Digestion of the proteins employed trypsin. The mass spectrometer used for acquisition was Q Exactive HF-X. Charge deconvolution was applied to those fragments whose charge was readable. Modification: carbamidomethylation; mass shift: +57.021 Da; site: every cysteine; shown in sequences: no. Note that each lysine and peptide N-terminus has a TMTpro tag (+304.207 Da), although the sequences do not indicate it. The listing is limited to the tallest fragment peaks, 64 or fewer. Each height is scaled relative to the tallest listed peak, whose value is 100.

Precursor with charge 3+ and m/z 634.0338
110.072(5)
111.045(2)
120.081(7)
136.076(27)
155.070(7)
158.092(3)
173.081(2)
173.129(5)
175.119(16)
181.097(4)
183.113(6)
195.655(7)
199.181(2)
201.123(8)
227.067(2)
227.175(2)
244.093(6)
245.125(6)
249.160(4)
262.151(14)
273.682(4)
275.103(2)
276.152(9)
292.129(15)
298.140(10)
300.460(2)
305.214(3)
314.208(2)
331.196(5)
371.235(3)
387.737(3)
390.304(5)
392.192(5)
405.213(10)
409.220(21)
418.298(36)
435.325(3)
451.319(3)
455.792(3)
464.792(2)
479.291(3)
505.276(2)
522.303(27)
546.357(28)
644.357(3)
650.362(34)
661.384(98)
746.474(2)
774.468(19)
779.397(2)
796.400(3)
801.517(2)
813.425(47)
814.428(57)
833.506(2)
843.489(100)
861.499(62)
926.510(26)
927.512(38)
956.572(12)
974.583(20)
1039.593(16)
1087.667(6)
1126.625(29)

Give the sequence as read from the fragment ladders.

The neutral mass is 1899.080 Da for the 3+ precursor at m/z 634.0338.

y ions, from the C-terminus, starting at water plus a proton (19.018):
y1 175.119: +156.101 = R
y2 262.151: +87.032 = S
y3 409.220: +147.069 = F
y4 522.303: +113.083 = L/I
y5 650.362: +128.059 = Q
y6 813.425: +163.063 = Y
y7 926.510: +113.085 = L/I
y8 1039.593: +113.083 = L/I
y9 1126.625: +87.032 = S
MH+ minus the last y ion: 773.46 = a gap (residues unknown)

b series, reading in from the N-terminus, initial value a proton (1.007):
b1 418.298: +417.291 = L/I with the terminal +304.21
b2 546.357: +128.059 = Q
b3 661.384: +115.027 = D
b4 774.468: +113.084 = L/I
b5 861.499: +87.031 = S
b6 974.583: +113.084 = L/I
b7 1087.667: +113.084 = L/I

For the matched peptide, IQDLSLLYQLFSR, the calculated mass is 1899.079 Da. The masses do not tell L from I, so that choice is not read from the ladders.

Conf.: 0.99
Fragment matches: 843.49 = b5-H2O, 661.38 = b3, 861.50 = b5, 813.43 = y6, 418.30 = b1, 650.36 = y5, 1126.63 = y9, 546.36 = b2, 522.30 = y4, 136.08 = imm(Y), 926.51 = y7, 409.22 = y3, 974.58 = b6, 774.47 = b4, 1039.59 = y8, 175.12 = y1, 292.13 = int(YQ), 262.15 = y2, 956.57 = b6-H2O, 405.21 = int(LYQ), 201.12 = int(LS), 120.08 = imm(F), 245.13 = y2-NH3, 1087.67 = b7, 183.11 = int(LS-H2O), 244.09 = int(QD), 173.13 = int(LS-CO), 392.19 = y3-NH3, 390.30 = a1, 305.21 = whole tag, 158.09 = y1-NH3, 644.36 = b3-NH3, 796.40 = y6-NH3, 833.51 = a5, 199.18 = int(LL-CO), 746.47 = a4, 314.21 = int(LSL), 227.18 = int(LL), 505.28 = y4-NH3